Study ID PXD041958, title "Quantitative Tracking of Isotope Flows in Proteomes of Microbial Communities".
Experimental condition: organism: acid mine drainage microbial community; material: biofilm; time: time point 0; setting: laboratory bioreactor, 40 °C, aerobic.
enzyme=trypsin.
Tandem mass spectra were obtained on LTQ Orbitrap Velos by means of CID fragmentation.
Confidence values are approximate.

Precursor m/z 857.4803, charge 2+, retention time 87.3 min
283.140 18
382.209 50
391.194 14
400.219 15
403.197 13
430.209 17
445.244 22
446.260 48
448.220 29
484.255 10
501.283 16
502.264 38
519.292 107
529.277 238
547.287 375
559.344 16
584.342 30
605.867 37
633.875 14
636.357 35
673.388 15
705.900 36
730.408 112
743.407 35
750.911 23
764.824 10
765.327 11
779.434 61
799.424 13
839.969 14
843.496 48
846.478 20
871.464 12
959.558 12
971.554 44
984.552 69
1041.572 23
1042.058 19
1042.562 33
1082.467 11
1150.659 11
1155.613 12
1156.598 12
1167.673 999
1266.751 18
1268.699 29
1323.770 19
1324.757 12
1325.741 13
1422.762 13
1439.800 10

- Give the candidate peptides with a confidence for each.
  GVFSGVPVQIGNIGLEK
Match probability: 0.99

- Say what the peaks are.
  b4+ = 391.194; b5-H2O+ = 430.209; y4+ = 446.260; b5+ = 448.220; a6+ = 519.292; b6-H2O+ = 529.277; b6+ = 547.287; y5+ = 559.344; y11++ = 584.342; y12++ = 633.875; y6+ = 673.388; y14++ = 705.900; y7+ = 730.408; b8+ = 743.407; y15++ = 779.434; y8+ = 843.496; b9+ = 871.464; y9+ = 971.554; b10+ = 984.552; b11+ = 1041.572; y11-NH3+ = 1150.659; b12+ = 1155.613; y11+ = 1167.673; y12+ = 1266.751; b13+ = 1268.699; y13+ = 1323.770

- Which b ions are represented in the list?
  b4, b5, b6, b8, b9, b10, b11, b12 and b13.

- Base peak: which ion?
  m/z 1167.673 = y11+; the last 11 residues (PVQIGNIGLEK), charge 1+.

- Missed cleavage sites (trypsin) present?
  None.

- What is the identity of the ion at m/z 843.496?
  m/z 843.496 is due to y8+, that is, the last 8 residues (IGNIGLEK), charge 1+.